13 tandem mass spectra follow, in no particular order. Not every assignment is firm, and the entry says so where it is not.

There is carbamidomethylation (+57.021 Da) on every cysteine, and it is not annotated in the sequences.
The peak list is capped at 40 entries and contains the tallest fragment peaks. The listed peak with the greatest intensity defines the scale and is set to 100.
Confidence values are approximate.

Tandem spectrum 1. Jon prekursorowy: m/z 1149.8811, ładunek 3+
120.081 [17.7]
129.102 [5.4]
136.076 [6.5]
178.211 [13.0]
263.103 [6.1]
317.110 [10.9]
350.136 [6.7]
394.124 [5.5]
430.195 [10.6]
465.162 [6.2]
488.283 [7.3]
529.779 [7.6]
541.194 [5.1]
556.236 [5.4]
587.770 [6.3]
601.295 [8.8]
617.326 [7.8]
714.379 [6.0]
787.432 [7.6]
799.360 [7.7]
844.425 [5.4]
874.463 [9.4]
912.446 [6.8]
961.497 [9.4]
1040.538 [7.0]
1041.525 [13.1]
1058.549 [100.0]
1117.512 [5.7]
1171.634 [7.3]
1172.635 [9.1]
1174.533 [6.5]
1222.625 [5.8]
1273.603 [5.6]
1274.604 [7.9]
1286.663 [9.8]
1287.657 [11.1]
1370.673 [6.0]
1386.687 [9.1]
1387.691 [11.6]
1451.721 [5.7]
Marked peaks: none
Leading candidate: not identified

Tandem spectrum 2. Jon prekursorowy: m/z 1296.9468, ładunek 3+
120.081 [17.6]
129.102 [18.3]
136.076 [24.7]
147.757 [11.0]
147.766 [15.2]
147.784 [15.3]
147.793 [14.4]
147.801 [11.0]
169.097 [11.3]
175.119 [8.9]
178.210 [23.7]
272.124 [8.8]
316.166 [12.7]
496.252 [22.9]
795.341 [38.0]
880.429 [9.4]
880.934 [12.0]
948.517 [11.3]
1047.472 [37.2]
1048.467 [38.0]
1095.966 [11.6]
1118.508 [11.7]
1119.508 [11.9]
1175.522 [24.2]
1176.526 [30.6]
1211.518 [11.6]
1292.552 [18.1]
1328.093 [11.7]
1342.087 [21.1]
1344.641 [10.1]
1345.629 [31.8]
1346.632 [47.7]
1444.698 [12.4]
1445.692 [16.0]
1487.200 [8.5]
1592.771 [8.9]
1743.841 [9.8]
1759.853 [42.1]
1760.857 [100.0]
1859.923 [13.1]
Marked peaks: none
Leading candidate: unidentified

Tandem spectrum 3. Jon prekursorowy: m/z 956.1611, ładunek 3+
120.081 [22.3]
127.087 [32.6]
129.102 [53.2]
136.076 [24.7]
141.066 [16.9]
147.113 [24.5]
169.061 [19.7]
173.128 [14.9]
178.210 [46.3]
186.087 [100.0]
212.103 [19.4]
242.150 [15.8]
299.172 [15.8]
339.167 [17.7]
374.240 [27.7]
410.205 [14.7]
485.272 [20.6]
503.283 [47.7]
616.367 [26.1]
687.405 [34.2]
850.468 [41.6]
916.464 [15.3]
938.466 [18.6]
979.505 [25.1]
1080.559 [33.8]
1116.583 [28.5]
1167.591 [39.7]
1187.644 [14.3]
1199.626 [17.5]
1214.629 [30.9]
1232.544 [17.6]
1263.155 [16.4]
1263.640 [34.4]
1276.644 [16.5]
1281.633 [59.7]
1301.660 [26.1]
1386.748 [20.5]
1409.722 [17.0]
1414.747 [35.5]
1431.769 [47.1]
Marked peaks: 147.11 y1 +K; 374.24 y3 +NL; 503.28 y4 +E; 616.37 y5 +I; 687.41 y6 +A; 850.47 y7 +Y; 979.51 y8 +E; 1080.56 y9 +T; 1167.59 y10 +S; 1281.63 y11 +N; 1409.72 y12 +K; 1199.63 y20 2+; 1263.64 y22 2+ +GA; 129.10 y1-H2O; 485.27 y4-H2O; 242.15 LGA internal; 120.08 imm F; 136.08 imm Y
Leading candidate: (+42.01)-ANLGAFQN(+0.98)RLESIKNSTEYAIENLK 45% / (+42.01)-ANLGAFQNRLESIKNSTEYAIENLK picked at isotope +1 25% / (+42.01)-AN(+0.98)LGAFQNRLESIKNSTEYAIENLK 20% / (+42.01)-ANLGAFQ(+0.98)NRLESIKNSTEYAIENLK 5%

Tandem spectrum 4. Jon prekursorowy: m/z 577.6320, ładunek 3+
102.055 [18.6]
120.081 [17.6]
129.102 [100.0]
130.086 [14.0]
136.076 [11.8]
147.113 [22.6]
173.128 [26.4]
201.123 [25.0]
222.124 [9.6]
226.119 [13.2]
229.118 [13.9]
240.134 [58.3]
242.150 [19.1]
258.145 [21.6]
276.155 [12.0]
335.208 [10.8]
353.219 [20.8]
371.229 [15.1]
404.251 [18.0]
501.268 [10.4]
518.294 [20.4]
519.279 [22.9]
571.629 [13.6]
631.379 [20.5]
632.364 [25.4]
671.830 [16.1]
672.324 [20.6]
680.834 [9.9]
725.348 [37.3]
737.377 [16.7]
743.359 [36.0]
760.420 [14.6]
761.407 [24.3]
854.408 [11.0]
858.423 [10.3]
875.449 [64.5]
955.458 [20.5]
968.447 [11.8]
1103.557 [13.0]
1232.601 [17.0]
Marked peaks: 147.11 y1 +K; 276.16 y2 +E; 404.25 y3 +K; 519.28 y4 +N(+0.98); 632.36 y5 +I; 761.41 y6 +E; 875.45 y7 +N; 1103.56 y9 +DI; 1232.60 y10 +E; 680.83 y11 2+ +Q; 737.38 y12 2+ +I; 258.15 b2 +EK; 371.23 b3 +I; 743.36 b6 +QED; 129.10 y1-H2O; 130.09 y1-NH3; 501.27 y4-H2O; 858.42 y7-NH3; 671.83 y11-H2O 2+; 672.32 y11-NH3 2+; 240.13 b2-H2O; 353.22 b3-H2O; 725.35 b6-H2O; 102.06 a1; 571.63 prec-H2O 3+; 201.12 DI-CO internal; 229.12 DI internal; 242.15 IQ internal
Leading candidate: EKIQEDINEIN(+0.98)KEK 60% / EKIQEDIN(+0.98)EINKEK 40%
The peaks do not settle the modification site.

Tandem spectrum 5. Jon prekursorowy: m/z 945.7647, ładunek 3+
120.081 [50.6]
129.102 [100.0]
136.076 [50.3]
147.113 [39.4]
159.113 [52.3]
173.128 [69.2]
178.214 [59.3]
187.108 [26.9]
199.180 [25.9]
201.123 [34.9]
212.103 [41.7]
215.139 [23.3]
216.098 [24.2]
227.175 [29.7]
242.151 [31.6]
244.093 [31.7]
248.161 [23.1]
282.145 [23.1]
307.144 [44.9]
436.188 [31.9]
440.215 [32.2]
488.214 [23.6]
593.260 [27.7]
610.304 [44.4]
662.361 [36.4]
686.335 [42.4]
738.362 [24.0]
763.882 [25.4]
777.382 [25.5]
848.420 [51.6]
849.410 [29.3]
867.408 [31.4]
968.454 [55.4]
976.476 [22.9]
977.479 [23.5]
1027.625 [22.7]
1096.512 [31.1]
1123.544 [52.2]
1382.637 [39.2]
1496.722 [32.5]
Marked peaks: none
Leading candidate: no peptide assigned

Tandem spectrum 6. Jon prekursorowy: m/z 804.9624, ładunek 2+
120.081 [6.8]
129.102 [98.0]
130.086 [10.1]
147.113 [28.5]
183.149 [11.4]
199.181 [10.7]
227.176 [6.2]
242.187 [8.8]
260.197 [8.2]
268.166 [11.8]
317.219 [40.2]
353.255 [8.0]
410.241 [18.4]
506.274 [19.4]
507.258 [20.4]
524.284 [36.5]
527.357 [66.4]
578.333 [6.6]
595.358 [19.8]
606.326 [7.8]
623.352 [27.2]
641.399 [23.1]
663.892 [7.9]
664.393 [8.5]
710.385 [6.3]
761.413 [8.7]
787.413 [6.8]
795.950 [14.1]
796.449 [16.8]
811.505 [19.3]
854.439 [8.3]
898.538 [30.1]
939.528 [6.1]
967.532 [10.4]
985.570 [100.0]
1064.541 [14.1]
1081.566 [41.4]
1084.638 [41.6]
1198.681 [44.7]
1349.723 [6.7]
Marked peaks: 147.11 y1 +K; 260.20 y2 +I; 317.22 y3 +G; 527.36 y5 +PI; 641.40 y6 +N; 811.51 y8 +GI; 898.54 y9 +S; 985.57 y10 +S; 1084.64 y11 +V; 1198.68 y12 +N; 663.89 y13 2+ +K; 410.24 b4; 524.28 b5 +N; 623.35 b6 +V; 710.39 b7 +S; 854.44 b9 +SG; 1081.57 b11 +IN; 129.10 y1-H2O; 130.09 y1-NH3; 242.19 y2-H2O; 506.27 b5-H2O; 507.26 b5-NH3; 606.33 b6-NH3; 1064.54 b11-NH3; 595.36 a6; 795.95 prec-NH3 2+; 268.17 PIG internal; 664.39 y13 2+ isotope; 796.45 prec-NH3 2+ isotope
Leading candidate: (-18.01)-EGLKNVSSGINPIGIK picked at isotope +1 99%
Theoretical neutral mass: 1606.9043 Da
Explained intensity: 90%

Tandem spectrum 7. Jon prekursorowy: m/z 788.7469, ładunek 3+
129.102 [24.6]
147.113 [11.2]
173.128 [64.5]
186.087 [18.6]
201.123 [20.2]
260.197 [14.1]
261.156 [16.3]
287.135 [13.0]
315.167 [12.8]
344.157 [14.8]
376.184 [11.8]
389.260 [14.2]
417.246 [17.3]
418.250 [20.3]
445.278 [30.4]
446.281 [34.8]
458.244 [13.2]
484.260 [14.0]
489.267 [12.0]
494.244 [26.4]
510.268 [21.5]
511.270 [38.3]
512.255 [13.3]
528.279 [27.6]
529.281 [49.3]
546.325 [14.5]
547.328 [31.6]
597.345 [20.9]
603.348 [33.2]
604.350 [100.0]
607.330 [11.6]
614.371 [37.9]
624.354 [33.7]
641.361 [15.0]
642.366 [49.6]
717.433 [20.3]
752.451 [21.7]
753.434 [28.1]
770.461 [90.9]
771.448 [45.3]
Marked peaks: none
Leading candidate: no peptide assigned

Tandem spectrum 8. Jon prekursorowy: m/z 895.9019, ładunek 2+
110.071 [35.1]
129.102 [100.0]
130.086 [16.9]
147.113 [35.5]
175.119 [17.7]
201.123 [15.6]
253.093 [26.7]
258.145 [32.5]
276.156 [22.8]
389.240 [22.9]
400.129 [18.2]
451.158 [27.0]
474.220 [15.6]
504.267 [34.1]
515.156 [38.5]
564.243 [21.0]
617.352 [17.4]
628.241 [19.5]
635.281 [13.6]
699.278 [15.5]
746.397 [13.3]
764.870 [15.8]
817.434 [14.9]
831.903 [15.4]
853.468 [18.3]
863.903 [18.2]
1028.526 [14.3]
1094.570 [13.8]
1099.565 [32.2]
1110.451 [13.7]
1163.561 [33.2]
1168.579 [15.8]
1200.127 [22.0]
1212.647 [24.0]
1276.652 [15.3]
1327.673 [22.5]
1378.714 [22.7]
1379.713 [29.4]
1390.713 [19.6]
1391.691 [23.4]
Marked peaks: 147.11 y1 +K; 276.16 y2 +E; 389.24 y3 +L; 504.27 y4 +D; 617.35 y5 +I; 746.40 y6 +E; 817.43 y7 +A; 1163.56 y10 +AQM(+15.99); 1276.65 y11 +L; 764.87 y13 2+ +HD; 400.13 b3 +N(+0.98)M(+15.99)H; 515.16 b4 +D; 628.24 b5 +L; 699.28 b6 +A; 129.10 y1-H2O; 130.09 y1-NH3; 258.15 y2-H2O; 474.22 y8-NH3 2+; 1028.53 y9-CH4SO; 1099.57 y10-CH4SO; 1212.65 y11-CH4SO; 1327.67 y12-CH4SO; 451.16 b4-CH4SO; 564.24 b5-CH4SO; 635.28 b6-CH4SO; 1110.45 b10-CH4SO; 863.90 prec-CH4SO 2+; 253.09 HD internal; 110.07 imm H
Leading candidate: N(+0.98)M(+15.99)HDLAQM(+15.99)AEIDLEK 99%
Theoretical neutral mass: 1789.7863 Da
Explained intensity: 77%

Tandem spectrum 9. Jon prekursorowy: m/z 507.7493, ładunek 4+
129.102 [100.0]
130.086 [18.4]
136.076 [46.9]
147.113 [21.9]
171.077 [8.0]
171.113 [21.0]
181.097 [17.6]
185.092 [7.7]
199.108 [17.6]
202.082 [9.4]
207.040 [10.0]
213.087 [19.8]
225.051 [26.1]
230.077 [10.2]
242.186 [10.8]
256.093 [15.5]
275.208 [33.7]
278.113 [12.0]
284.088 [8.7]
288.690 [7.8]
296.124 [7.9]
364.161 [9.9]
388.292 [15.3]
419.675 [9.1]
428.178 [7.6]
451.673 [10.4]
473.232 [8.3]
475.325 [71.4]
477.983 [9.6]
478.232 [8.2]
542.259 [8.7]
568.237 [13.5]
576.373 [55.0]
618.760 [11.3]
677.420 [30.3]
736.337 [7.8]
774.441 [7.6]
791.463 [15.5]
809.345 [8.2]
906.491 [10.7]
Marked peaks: 147.11 y1 +K; 275.21 y2 +K; 388.29 y3 +L; 475.33 y4 +S; 576.37 y5 +T; 288.69 y5 2+; 677.42 y6 +T; 791.46 y7 +N; 906.49 y8 +N(+0.98); 199.11 b2 +TP; 428.18 b4 +DN; 618.76 b11 2+; 129.10 y1-H2O; 130.09 y1-NH3; 774.44 y7-NH3; 181.10 b2-H2O; 296.12 b3-H2O; 171.11 a2; 185.09 PD-CO internal; 202.08 NS internal; 213.09 PD internal; 230.08 DN internal; 242.19 LK internal; 542.26 PDNSK internal; 136.08 imm Y
Leading candidate: TPDNSKYSNNN(+0.98)NTTSLKK picked at isotope +1 65% / TPDNSKYSN(+0.98)NNNTTSLKK picked at isotope +1 15% / TPDNSKYSNN(+0.98)NNTTSLKK picked at isotope +1 10%
The peaks do not settle the modification site.

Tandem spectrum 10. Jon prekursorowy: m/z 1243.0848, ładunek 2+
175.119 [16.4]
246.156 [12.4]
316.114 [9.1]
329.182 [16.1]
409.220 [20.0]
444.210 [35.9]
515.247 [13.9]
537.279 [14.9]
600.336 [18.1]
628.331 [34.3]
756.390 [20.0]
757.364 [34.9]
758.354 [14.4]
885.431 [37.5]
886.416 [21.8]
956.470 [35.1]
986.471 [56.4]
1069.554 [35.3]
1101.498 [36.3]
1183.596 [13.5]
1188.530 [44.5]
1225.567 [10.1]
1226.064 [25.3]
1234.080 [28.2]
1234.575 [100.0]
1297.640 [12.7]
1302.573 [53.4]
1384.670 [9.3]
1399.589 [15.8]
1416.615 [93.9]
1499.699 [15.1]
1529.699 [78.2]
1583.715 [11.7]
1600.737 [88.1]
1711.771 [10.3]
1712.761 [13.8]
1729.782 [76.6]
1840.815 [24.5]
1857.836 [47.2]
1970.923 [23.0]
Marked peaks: 175.12 y1 +R; 246.16 y2 +A; 409.22 y3 +Y; 537.28 y4 +Q; 757.36 y6 +GY; 986.47 y8 +TQ; 1101.50 y9 +N(+0.98); 1188.53 y10 +S; 1302.57 y11 +N; 1416.62 y12 +N; 1529.70 y13 +L; 1729.78 y15 +EA; 1857.84 y16 +Q; 1970.92 y17 +L; 329.18 b3 +KAE; 444.21 b4 +D; 515.25 b5 +A; 628.33 b6 +L; 756.39 b7 +Q; 885.43 b8 +E; 956.47 b9 +A; 1069.55 b10 +L; 1183.60 b11 +N; 1297.64 b12 +N; 1384.67 b13 +S; 1499.70 b14 +N(+0.98); 1600.74 b15 +T; 1399.59 y12-NH3; 1712.76 y15-NH3; 1840.82 y16-NH3; 1583.72 b15-NH3; 1711.77 b16-NH3; 600.34 a6; 1234.08 prec-H2O 2+; 1234.58 prec-NH3 2+; 316.11 AED internal
Leading candidate: KAEDALQEALNNSN(+0.98)TQGYQYAR 98%
Theoretical neutral mass: 2484.1517 Da
Explained intensity: 94%

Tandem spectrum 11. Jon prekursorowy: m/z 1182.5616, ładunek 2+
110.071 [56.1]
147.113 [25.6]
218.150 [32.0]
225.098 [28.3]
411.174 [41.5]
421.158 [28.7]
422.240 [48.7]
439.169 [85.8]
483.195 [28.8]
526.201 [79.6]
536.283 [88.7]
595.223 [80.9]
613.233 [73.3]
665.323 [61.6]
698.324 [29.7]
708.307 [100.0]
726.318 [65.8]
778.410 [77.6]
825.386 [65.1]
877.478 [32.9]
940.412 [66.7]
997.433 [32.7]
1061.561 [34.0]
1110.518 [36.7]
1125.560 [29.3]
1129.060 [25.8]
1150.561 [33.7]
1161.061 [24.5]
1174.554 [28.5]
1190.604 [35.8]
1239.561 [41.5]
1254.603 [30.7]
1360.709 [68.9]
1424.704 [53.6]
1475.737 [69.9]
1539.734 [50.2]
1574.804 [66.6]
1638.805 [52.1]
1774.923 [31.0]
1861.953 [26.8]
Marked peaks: 147.11 y1 +K; 218.15 y2 +A; 422.24 y4 +GF; 536.28 y5 +N; 665.32 y6 +E; 778.41 y7 +L; 877.48 y8 +V; 1125.56 y10 +TM(+15.99); 1254.60 y11 +E; 1424.70 y13 +GL; 1539.73 y14 +D; 1638.81 y15 +V; 439.17 b4; 526.20 b5 +S; 613.23 b6 +S; 726.32 b7 +I; 825.39 b8 +V; 940.41 b9 +D; 997.43 b10 +G; 1110.52 b11 +L; 1239.56 b12 +E; 1061.56 y10-CH4SO; 1190.60 y11-CH4SO; 1360.71 y13-CH4SO; 1475.74 y14-CH4SO; 1574.80 y15-CH4SO; 1774.92 y17-CH4SO; 1861.95 y18-CH4SO; 421.16 b4-H2O; 595.22 b6-H2O; 708.31 b7-H2O; 1150.56 prec-CH4SO 2+; 225.10 SH internal; 110.07 imm H
Leading candidate: (+42.01)-GN(+0.98)SHSSIVDGLETM(+15.99)VLENGFAK 99%
Theoretical neutral mass: 2363.0951 Da
Explained intensity: 91%

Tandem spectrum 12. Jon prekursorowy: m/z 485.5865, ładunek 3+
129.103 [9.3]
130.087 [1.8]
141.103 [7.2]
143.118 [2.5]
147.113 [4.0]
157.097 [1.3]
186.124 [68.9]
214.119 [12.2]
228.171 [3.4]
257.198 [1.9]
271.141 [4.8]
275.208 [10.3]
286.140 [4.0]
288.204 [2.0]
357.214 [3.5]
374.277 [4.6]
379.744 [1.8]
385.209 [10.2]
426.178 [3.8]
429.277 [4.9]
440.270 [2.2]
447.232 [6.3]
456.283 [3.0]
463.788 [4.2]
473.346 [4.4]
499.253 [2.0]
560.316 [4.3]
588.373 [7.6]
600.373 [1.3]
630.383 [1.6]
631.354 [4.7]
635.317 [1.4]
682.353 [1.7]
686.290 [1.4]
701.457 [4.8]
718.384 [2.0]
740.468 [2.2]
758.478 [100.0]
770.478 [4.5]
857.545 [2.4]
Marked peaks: none
Leading candidate: none found

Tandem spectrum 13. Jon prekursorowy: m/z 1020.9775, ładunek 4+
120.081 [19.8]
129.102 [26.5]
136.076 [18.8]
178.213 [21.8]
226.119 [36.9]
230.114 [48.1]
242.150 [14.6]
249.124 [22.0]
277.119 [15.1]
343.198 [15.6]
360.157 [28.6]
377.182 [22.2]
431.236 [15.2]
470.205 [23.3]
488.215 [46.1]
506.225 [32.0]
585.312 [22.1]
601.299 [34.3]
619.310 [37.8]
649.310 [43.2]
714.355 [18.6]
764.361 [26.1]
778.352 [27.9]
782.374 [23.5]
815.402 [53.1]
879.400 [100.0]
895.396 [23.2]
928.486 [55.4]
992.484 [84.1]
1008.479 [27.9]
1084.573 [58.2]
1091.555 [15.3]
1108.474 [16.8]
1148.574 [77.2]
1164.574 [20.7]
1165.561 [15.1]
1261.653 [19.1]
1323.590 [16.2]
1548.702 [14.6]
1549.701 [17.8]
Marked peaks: none
Leading candidate: not identified

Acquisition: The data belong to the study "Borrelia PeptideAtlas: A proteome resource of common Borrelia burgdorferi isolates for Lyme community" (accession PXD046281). Organism of origin: Borreliella burgdorferi.